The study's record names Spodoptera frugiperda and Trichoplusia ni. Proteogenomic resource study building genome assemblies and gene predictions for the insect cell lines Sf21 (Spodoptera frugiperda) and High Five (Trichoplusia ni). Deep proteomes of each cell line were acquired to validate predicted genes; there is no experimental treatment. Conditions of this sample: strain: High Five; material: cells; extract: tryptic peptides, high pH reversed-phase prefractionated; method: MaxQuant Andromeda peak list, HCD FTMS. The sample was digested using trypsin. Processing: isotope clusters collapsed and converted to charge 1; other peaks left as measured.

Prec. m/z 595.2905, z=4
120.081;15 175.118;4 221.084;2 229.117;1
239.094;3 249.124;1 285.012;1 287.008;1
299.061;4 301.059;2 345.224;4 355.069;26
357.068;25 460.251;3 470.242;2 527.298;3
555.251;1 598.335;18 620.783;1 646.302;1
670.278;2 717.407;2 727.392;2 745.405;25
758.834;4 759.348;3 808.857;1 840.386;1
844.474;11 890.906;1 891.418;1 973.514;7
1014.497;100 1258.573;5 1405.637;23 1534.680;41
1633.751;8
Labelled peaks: y1 = 175.118 | y3 = 345.224 | y4 = 460.251 | y9 = 1014.497 | y11 = 1258.573 | y12 = 1405.637 | y13 = 1534.680 | y14 = 1633.751 | y15++ = 890.906 | b5 = 527.298 | b6 = 598.335 | b7 = 745.405 | b8 = 844.474 | b9 = 973.514 | y11-H2O++ = 620.783 | y13-H2O++ = 758.834 | y14-NH3++ = 808.857 | b7-H2O = 727.392 | a7 = 717.407 | VE internal = 229.117 | PRDAD internal = 555.251 | PRDADD internal = 670.278 | imm. F = 120.081
Possible sequences:
  KGPPFAFVEFEDPRDADDAVR: 99%
Modified residues: none; Monoisotopic mass: 2377.1339 Da; Intensity explained: 79%; Cleavages seen: 10 of 20; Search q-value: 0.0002; Neutral mass: 2377.133 Da; Residues whose order the peaks leave open: K1-F5, E11-D12, P13-D17, A19-V20